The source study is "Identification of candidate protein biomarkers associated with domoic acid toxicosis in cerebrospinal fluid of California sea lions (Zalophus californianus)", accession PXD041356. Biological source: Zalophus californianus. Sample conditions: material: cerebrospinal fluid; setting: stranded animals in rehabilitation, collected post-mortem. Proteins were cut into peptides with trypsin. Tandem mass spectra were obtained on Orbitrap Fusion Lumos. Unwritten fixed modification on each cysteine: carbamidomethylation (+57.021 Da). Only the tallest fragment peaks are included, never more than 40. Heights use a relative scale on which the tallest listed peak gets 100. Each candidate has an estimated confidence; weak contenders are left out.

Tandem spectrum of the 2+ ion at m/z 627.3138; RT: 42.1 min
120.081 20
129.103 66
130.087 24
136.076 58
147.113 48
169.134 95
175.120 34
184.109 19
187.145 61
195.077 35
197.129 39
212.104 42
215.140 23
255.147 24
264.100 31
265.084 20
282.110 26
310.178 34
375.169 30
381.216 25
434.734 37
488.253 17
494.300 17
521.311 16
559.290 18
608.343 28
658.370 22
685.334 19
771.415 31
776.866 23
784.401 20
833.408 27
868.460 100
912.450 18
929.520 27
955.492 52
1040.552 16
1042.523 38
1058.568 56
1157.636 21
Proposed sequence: NPSSPYNLAYK (confident)
Mass error: +3.4 ppm
Bonds covered: 9 of 10
Precursor neutral mass: 1252.613 Da
Residues the ladder does not order: N1-P2
Peaks accounted for:
ion	m/z
y7	868.460
y1-H2O	129.103
Imm-Y	136.076
y8	955.492
y1	147.113
b2	212.104
y9	1042.523
y7^2	434.734
b2-NH3	195.077
y2	310.178
y6	771.415
int(PYN)	375.169
y5	608.343
b3-NH3	282.110
y3	381.216
y1-NH3	130.087
a2	184.109
int(PYNLA)	559.290
y4	494.300
int(PYNL)	488.253